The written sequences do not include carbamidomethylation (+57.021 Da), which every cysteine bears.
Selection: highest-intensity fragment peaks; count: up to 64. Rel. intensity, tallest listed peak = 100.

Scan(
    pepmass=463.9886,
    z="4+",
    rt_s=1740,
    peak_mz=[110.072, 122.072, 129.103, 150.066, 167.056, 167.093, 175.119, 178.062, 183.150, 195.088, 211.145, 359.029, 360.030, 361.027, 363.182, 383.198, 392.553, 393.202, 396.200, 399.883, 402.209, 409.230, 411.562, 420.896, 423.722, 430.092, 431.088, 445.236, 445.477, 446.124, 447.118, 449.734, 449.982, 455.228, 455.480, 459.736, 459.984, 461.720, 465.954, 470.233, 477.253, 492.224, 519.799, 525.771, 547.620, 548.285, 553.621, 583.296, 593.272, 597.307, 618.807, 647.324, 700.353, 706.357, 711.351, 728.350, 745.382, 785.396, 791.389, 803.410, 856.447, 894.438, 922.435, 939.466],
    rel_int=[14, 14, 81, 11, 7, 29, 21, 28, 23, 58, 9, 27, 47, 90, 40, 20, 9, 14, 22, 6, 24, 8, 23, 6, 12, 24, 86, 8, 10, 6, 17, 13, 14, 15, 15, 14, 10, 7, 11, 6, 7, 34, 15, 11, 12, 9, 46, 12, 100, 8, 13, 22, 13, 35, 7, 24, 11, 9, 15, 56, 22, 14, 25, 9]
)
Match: GHARPQSGMKPLTEGMR
Assignment confidence: 0.99
Mods: none
Calculated monoisotopic mass: 1851.9196 Da
Intensity explained: 48%
Bond coverage: 10 of 16
Protein: Diphthine methyltransferase (DPH7, Q9BTV6)
Location: 388-404
Species: Homo sapiens
Order not fixed by the main ion series: A3-G8, G15-M16
Fragment matches: 110.072 H immonium, 167.093 a2, 175.119 y1, 183.150 int PL-CO, 195.088 b2, 211.145 int PL, 363.182 y3, 383.198 b11^3+, 393.202 y7-H2O^2+, 396.200 b8^2+, 402.209 y7^2+, 420.896 b12^3+, 449.734 y16^4+, 449.982 y16^4+ M+1, 459.736 parent-NH3^4+, 459.984 parent-NH3^4+ M+1, 461.720 b9^2+, 492.224 y4, 525.771 b10^2+, 553.621 y15^3+, 593.272 y5, 706.357 y6, 785.396 y7-H2O, 791.389 b8, 803.410 y7, 894.438 a9, 922.435 b9

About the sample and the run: Sample from Homo sapiens. Fragmentation | HCD.